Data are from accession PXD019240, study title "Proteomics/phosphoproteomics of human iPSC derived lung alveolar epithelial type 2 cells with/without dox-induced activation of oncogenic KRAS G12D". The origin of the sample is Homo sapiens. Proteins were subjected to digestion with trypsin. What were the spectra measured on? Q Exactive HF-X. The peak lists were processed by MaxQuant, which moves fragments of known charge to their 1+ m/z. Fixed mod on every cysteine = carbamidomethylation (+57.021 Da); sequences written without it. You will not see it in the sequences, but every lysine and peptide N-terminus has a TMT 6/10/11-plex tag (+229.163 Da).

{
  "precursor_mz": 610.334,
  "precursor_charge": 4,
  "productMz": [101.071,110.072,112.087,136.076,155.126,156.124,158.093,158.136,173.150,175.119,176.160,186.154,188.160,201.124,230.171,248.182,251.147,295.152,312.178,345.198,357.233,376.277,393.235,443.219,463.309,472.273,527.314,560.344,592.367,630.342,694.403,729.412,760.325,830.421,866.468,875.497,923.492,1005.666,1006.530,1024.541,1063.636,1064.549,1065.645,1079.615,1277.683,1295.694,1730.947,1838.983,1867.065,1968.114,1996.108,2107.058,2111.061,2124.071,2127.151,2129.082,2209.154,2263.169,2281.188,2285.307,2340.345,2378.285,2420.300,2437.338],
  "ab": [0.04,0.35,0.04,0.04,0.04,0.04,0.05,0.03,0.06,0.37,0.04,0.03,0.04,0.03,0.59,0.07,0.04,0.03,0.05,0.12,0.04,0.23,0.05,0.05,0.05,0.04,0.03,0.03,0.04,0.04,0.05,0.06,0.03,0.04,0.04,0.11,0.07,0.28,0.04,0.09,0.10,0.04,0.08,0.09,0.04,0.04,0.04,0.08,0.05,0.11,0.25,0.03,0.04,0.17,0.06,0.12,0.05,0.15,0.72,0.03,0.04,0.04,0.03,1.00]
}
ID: YEKAEIKEMGEMHR, 99%
Modifications: only the fixed ones
Intensity explained: 32%
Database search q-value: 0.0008
Protein: Epithelial cell adhesion molecule (EPCAM, P16422)
Organism: Homo sapiens
Neutral mass: 2437.307 Da
Order not fixed by the main ion series: E2-E5, I6-E8, M9-G10
Annotated peaks:
175.119,y1
312.178,y2
443.219,y3
760.325,y6
393.235,b1
1079.615,b5
560.344,b8^3
1867.065,b10
1996.108,b11
2127.151,b12
158.093,y1-17
295.152,y2-17
1968.114,a11
110.072,imm(H)
112.087,imm(R-17)
136.076,imm(Y)
230.171,intact tag